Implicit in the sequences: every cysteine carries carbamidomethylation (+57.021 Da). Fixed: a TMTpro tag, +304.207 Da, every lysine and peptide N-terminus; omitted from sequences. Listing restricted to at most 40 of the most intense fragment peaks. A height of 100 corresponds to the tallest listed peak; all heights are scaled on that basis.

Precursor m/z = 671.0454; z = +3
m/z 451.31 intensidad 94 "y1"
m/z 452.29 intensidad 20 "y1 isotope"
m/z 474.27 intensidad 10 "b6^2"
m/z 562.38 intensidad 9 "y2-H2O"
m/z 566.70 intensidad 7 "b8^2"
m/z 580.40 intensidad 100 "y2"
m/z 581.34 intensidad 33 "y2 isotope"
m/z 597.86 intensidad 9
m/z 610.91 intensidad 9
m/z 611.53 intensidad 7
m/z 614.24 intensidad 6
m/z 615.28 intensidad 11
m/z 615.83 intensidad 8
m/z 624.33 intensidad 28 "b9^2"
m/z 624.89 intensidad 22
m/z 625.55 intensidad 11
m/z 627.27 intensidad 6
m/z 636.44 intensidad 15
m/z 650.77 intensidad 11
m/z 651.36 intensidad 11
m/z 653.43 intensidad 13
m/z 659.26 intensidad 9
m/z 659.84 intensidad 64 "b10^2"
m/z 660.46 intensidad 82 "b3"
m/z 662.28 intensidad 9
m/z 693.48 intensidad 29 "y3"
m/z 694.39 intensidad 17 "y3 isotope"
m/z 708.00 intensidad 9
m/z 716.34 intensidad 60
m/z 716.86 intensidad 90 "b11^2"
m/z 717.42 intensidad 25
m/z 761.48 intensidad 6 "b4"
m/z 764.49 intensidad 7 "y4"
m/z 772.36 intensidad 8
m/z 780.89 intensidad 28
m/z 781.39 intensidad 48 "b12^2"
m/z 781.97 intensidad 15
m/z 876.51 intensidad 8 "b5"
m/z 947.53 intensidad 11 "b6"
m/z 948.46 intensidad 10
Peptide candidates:
* IELTDAGQDALEK | very strong, 99%
Modifications: only the fixed ones; Theoretical neutral mass: 2010.1130 Da; Mass error: +0.7 ppm; Share of listed intensity explained: 68%; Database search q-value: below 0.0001; Protein match: Transcriptional regulator, MarR family (KY5_0519, A0A291Q205); Species: Streptomyces formicae; Measured neutral mass: 2010.114 Da

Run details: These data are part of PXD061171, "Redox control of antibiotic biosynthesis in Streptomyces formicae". The sample under study is from Streptomyces formicae. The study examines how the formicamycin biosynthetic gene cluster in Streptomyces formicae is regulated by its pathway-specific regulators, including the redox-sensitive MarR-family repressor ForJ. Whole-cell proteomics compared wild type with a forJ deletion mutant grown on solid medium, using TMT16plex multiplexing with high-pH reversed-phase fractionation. The sample: material: whole-cell biomass; medium: SFM agar; time: 5 days growth. Proteins were subjected to digestion with trypsin. Precursors were fragmented using CID; instrument: Orbitrap Eclipse. Low-resolution MS/MS; allow 0.5 m/z on fragment masses.